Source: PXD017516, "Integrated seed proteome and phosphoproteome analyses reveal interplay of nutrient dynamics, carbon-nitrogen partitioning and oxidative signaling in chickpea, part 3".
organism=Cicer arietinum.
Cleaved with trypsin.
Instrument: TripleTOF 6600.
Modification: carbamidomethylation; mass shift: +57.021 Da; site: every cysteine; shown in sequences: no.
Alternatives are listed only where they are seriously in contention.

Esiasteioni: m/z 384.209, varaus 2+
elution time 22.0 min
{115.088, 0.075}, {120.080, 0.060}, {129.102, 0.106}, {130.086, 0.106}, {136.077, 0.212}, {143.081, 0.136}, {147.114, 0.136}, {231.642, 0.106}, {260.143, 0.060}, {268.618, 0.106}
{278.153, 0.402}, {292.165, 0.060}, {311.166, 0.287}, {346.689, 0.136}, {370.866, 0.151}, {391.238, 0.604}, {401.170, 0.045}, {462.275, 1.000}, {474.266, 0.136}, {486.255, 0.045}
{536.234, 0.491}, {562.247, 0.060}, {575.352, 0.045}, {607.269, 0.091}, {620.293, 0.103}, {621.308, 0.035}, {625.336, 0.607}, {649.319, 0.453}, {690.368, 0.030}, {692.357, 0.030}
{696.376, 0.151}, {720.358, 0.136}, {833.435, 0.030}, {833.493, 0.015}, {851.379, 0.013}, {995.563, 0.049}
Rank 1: AAYAMLK
Estimated probability: 0.80
Next best: AAYALMK (confidence 0.15)
The order of two neighbouring residues is in doubt.
Precursor neutral mass: 766.403 Da
Identified fragments for the leading candidate: 462.275 [y4]; 625.336 [y5]; 391.238 [y3]; 278.153 [a3]; 136.077 [immonium Y]; 696.376 [y6]; 143.081 [b2]; 147.114 [y1]; 129.102 [y1-18]; 130.086 [y1-17]; 231.642 [y4(2+)]; 115.088 [a2]; 621.308 [b6]